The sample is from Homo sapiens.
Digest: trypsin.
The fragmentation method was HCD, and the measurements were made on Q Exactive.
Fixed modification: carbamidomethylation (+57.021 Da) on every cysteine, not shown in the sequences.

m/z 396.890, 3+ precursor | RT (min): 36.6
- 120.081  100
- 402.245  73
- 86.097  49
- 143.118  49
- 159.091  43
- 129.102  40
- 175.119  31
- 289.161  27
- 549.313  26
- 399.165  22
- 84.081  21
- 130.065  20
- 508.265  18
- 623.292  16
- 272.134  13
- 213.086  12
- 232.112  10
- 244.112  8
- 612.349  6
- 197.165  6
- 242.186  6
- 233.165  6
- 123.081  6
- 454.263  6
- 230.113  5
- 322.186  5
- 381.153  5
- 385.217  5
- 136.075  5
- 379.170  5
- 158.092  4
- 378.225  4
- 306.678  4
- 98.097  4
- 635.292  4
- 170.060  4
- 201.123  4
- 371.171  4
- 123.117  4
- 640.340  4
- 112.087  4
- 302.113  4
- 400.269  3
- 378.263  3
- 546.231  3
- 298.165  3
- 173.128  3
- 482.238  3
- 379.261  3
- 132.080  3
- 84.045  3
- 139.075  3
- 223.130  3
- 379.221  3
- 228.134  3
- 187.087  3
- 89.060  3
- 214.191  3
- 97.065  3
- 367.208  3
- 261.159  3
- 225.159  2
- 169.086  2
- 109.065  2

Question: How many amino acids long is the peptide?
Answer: 9 residues.

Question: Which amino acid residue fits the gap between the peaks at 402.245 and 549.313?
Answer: The residue matching the gap of 147.068 is phenylalanine (F), residue mass 147.068.

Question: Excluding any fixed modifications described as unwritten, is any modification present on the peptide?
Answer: None.

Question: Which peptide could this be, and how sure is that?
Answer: {"KIPDWFLNR": "very strong"}

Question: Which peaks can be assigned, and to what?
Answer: 175.119 [y(1) +R]; 289.161 [y(2) +N]; 402.245 [y(3) +L]; 549.313 [y(4) +F]; 242.186 [b(2) +KI]; 454.263 [b(4) +PD]; 640.340 [b(5) +W]; 158.092 [y(1)-NH3]; 272.134 [y(2)-NH3]; 385.217 [y(3)-NH3]; 225.159 [b(2)-NH3]; 214.191 [a(2)]; 612.349 [a(5)]; 213.086 [internal-PD]; 228.134 [internal-LN]; 233.165 [internal-FL-CO]; 261.159 [internal-FL]; 302.113 [internal-DW]; 399.165 [internal-PDW]; 546.231 [internal-PDWF]; 84.081 [Imm-K-NH3]; 86.097 [Imm-L/I]; 112.087 [Imm-R-NH3]; 120.081 [Imm-F]; 159.091 [Imm-W]

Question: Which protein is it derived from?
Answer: Small ribosomal subunit protein uS13 (RPS18, P62269), residues 78 to 86.

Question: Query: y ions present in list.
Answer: y1, y2, y3 and y4.